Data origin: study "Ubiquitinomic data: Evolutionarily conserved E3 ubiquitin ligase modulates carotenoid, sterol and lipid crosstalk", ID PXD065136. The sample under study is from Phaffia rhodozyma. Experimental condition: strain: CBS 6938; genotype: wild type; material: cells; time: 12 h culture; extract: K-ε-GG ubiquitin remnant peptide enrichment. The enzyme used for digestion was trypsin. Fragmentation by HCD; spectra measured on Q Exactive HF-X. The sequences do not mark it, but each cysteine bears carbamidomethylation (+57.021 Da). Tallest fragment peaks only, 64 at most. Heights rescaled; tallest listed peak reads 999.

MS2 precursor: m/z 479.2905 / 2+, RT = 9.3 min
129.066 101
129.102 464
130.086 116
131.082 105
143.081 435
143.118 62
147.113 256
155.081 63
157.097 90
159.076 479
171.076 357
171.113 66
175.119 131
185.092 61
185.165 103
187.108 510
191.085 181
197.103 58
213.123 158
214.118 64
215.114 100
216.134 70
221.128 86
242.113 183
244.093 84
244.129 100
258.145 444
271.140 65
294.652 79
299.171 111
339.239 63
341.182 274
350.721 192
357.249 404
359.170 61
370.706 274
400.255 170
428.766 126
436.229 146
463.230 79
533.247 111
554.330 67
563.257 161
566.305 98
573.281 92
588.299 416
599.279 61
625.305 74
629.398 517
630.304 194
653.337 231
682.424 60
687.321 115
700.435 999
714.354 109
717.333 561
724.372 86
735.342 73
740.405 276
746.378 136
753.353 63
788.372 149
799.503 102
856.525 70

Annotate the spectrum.
147.11  y1
357.25  y3
629.40  y6
700.44  y7
350.72  y7++
799.50  y8
400.26  y8++
856.53  y9
428.77  y9++
159.08  b2
258.15  b3
129.10  y1-H2O
130.09  y1-NH3
339.24  y3-H2O
682.42  y7-H2O
341.18  b8-NH3++
131.08  a2

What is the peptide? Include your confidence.
* TGVAGSKPIK (very high)